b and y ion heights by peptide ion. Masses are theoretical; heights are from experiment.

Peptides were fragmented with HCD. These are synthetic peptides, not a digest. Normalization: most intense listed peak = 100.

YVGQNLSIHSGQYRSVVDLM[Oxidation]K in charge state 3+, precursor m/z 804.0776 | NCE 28
147.113	22	y1+
263.139	49	b2+
294.148	18	y2+
407.232	26	y3+
448.219	8	b4+
522.259	8	y4+
562.262	7	b5+
675.346	7	b6+
699.856	22	y12++
768.385	45	y13++
824.927	8	y14++
868.443	58	y15++
924.985	28	y16++
982.007	32	y17++
1002.500	32	b18++
1074.547	100	y19++

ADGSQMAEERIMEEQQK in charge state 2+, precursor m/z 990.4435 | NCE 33
147.113	18	y1+
187.071	5	b2+
244.093	5	b3+
275.171	24	y2+
331.125	12	b4+
403.230	12	y3+
459.183	12	b5+
532.273	30	y4+
590.224	7	b6+
661.315	19	y5+
695.835	5	y11++
761.355	5	y12++
790.304	6	b8+
792.356	15	y6+
825.385	5	y13++
868.901	5	y14++
897.411	100	y15++
905.440	5	y7+
917.391	5	b16++
1061.541	15	y8+
1075.447	6	b10+
1188.531	12	b11+
1190.583	18	y9+
1319.626	34	y10+
1390.663	22	y11+
1448.614	22	b13+
1521.704	18	y12+
1577.657	24	b14+
1705.716	7	b15+

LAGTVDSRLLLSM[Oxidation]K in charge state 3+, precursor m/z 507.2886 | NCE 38
147.113	92	y1+
185.128	100	b2+
242.150	14	b3+
294.148	48	y2+
343.198	5	b4+
381.180	58	y3+
482.286	49	y8++
494.264	23	y4+
539.800	15	y9++
589.334	12	y10++
607.348	8	y5+
639.858	7	y11++
668.369	48	y12++
703.887	33	y13++
720.432	4	y6+
800.426	17	b8+
913.510	35	b9+
963.566	14	y8+
1026.594	42	b10+
1078.593	24	y9+
1177.661	8	y10+

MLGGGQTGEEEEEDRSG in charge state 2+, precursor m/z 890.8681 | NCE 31
163.071	1	y2+
245.132	27	b2+
302.153	13	b3+
319.172	33	y3+
359.175	4	b4+
416.196	5	b5+
434.199	25	y4+
544.255	6	b6+
563.242	26	y5+
619.244	2	y11++
645.302	5	b7+
683.274	2	y12++
692.285	33	y6+
711.784	1	y13++
740.295	2	y14++
768.806	6	y15++
809.836	1	b15++
821.327	35	y7+
825.348	7	y16++
831.367	2	b9+
950.370	45	y8+
960.409	2	b10+
1079.412	22	y9+
1089.452	1	b11+
1136.434	100	y10+
1218.494	1	b12+
1237.481	89	y11+
1347.537	4	b13+
1365.540	9	y12+
1422.562	17	y13+
1462.564	2	b14+
1479.583	15	y14+
1536.604	62	y15+
1649.688	3	y16+

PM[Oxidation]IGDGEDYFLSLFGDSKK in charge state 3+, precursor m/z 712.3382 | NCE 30
147.113	23	y1+
245.095	49	b2+
358.180	15	b3+
362.240	19	y3+
441.240	13	y8++
497.782	13	y9++
530.228	12	b5+
534.288	43	y5+
681.357	69	y6+
710.361	9	y12++
716.292	8	b7+
794.441	41	y7+
831.319	56	b8+
881.473	100	y8+

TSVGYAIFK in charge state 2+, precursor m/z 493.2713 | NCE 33
147.113	14	y1+
189.087	49	b2+
288.155	1	b3+
294.181	60	y2+
345.177	1	b4+
399.231	2	y7++
407.265	20	y3+
478.302	19	y4+
579.277	1	b6+
641.366	14	y5+
698.387	100	y6+
797.456	50	y7+
884.488	15	y8+

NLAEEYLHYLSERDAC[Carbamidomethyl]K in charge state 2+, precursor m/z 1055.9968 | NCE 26
228.134	35	b2+
299.171	15	b3+
378.181	37	y3+
428.214	11	b4+
557.257	39	b5+
649.309	39	y5+
720.320	16	b6+
777.872	16	y12++
778.351	20	y6+
833.404	36	b7+
842.393	17	y13++
865.383	65	y7+
867.410	13	b14++
902.929	14	b15++
906.915	19	y14++
942.433	95	y15++
970.463	52	b8+
978.467	53	y8+
982.944	95	b16++
1133.526	45	b9+
1141.531	62	y9+
1246.610	38	b10+
1278.590	100	y10+
1391.674	35	y11+